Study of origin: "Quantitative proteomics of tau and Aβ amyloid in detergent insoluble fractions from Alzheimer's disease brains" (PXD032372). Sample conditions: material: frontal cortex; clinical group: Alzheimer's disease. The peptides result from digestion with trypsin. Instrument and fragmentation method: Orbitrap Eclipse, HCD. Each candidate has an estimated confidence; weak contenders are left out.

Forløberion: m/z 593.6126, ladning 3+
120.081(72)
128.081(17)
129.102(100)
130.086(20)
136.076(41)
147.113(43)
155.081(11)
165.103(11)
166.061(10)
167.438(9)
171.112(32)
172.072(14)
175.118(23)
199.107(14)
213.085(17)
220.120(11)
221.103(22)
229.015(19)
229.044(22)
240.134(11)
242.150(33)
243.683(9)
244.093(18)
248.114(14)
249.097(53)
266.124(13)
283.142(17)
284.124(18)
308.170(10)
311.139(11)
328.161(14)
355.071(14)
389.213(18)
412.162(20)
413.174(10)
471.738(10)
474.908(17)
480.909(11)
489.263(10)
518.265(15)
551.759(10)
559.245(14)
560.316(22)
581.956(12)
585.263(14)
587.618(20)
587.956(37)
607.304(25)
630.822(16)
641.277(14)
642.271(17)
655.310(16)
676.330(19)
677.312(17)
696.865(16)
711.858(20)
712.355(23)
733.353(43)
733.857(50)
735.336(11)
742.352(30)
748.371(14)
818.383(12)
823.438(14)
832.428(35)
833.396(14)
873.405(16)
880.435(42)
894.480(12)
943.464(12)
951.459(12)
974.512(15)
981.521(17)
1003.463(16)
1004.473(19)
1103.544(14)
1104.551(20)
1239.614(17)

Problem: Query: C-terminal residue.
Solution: K, lysine.

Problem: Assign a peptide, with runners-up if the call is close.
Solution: QHYFTVNFSHENQK (confidence 99%)

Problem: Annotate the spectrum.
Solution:
147.113 → y1
389.213 → y3
518.265 → y4
655.310 → y5
328.161 → y5^2+
742.352 → y6
1003.463 → y8
551.759 → y9^2+
266.124 → b2
677.312 → b5
129.102 → y1-H2O
130.086 → y1-NH3
248.114 → b2-H2O
249.097 → b2-NH3
412.162 → b3-NH3
873.405 → b7-NH3
587.618 → precursor-H2O^3+
120.081 → Imm-F
136.076 → Imm-Y
587.956 → precursor-H2O^3+ isotope
1004.473 → y8 isotope

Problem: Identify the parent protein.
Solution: Ras-specific guanine nucleotide-releasing factor 1 (RASGRF1, Q13972), residues 92 to 105.